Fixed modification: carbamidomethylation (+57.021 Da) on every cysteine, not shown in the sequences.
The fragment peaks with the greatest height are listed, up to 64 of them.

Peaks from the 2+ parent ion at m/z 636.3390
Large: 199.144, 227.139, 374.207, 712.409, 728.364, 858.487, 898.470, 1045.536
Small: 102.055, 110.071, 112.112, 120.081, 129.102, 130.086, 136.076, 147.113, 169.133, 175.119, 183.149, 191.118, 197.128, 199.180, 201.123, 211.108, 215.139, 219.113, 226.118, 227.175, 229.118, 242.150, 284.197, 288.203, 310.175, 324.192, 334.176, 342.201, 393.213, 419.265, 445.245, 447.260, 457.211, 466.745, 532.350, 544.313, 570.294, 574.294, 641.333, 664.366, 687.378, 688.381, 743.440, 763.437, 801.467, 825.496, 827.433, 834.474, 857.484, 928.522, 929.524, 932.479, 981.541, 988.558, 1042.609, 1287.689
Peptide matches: {"(+26.02)-SLFAVSAIM(+15.99)YK": "likely"}
Measured neutral mass: 1270.663 Da
Fragment assignments: 199.144 a(2); 227.139 b(2); 1045.536 y(9); 728.364 y(6); 374.207 b(3); 898.470 y(8); 981.541 y(9)-CH4SO; 827.433 y(7); 120.081 imm(F); 445.245 b(4); 834.474 y(8)-CH4SO; 664.366 y(6)-CH4SO; 457.211 y(3); 763.437 y(7)-CH4SO; 129.102 y(1)-H2O; 136.076 imm(Y); 641.333 y(5); 147.113 y(1); 310.175 y(2); 570.294 y(4); 393.213 y(3)-CH4SO; 219.113 int. FA; 130.086 y(1)-NH3; 544.313 b(5); 191.118 int. FA-CO

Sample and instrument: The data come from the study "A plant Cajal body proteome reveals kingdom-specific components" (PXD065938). Organism: Nicotiana benthamiana. Experimental condition: material: leaf nuclear fractions and isolated Cajal bodies; extract: fluorescence-activated sorted nuclei and particles, crosslink reversed; method: label-free, Orbitrap Exploris 480, top20 HCD; pooled peak list. The enzyme used for digestion was trypsin. Processing: isotope clusters collapsed and converted to charge 1; other peaks left as measured.